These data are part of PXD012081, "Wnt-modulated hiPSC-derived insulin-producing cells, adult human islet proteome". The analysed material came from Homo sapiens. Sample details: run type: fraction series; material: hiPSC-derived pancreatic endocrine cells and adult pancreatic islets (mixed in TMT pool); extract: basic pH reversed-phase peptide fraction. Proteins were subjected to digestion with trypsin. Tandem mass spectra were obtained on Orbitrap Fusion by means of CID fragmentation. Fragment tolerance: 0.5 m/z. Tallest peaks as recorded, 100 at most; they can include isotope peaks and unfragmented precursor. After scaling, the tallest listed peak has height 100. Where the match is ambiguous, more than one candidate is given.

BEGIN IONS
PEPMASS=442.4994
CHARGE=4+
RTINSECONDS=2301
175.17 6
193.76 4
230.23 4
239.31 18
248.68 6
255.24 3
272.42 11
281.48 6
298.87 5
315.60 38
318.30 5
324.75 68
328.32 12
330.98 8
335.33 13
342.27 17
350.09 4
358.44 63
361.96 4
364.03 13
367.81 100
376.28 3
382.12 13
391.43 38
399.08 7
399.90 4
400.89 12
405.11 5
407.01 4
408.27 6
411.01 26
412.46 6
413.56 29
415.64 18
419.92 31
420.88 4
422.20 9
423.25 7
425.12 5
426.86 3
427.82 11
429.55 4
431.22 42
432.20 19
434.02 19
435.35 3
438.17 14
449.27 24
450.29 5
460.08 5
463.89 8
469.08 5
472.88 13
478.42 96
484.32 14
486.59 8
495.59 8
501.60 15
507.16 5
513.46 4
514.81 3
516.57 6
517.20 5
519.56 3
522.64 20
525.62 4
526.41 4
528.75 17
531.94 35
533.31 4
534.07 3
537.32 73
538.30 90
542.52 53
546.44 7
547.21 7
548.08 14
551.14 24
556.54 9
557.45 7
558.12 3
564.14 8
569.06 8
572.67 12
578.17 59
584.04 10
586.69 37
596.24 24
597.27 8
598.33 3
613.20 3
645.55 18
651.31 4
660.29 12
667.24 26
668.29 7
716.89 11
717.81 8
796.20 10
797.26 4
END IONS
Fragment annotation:
* 175.17 = y1 +R
* 335.33 = y2 +C[+57.0215]
* 449.27 = y3 +N
* 596.24 = y4 +F
* 667.24 = y5 +A
* 796.20 = y6 +E
* 551.14 = b5(2+)
* 367.81 = b5(3+)
* 586.69 = b6(2+) +A
* 391.43 = b6(3+)
* 716.89 = b8(2+) +FN
* 478.42 = b8(3+)
* 531.94 = b9(3+) +C[+57.0215]
* 431.22 = y3-H2O
* 578.17 = y4-H2O
* 358.44 = a1
* 438.17 = p-H2O(4+)
* 450.29 = y3 13C
* 597.27 = y4 13C
* 668.29 = y5 13C
* 797.26 = y6 13C
Peptide call: [+229.1629]-RK[+229.1629]VEEAFNC[+57.0215]R - firm, 99%
Molecular formula: C70[13C]8H129N21[15N]2O21S; Monoisotopic mass: 1765.9663 Da; Precursor error: +1.2 ppm; Matched intensity: 40%; Source protein: Thimet oligopeptidase (THOP1, P52888); Location: 238-247; Protein's organism: Homo sapiens; Residues whose order the peaks leave open: R1-E4